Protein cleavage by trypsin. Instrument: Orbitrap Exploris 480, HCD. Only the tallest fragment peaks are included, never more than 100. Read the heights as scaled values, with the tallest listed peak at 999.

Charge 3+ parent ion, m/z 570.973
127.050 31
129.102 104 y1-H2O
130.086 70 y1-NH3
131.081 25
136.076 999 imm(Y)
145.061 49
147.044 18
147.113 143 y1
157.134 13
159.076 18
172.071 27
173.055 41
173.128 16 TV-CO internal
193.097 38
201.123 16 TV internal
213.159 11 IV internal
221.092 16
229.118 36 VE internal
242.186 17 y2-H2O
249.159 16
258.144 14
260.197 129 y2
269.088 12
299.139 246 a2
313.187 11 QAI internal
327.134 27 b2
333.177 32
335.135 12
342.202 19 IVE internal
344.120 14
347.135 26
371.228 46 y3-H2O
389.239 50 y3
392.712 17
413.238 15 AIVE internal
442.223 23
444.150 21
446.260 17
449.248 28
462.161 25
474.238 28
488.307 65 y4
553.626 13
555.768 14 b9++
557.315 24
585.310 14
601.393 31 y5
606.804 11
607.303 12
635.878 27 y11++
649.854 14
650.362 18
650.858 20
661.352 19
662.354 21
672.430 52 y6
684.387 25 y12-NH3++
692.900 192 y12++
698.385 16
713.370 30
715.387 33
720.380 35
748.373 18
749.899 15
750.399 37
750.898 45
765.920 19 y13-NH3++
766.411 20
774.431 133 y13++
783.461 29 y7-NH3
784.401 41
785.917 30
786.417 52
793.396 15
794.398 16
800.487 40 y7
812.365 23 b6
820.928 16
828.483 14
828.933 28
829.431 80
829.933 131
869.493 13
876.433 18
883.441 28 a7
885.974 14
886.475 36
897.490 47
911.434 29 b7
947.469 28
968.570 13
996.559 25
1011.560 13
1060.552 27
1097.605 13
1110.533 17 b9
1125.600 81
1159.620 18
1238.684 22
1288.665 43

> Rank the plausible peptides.
YYNNRTVQAIVELK (good)

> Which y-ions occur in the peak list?
y1, y2, y3, y4, y5, y6, y7, y11, y12 and y13.

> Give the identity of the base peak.
Identity of m/z 136.076: imm(Y) - the immonium ion of tyrosine.

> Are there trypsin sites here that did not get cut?
The count is 1, after R5.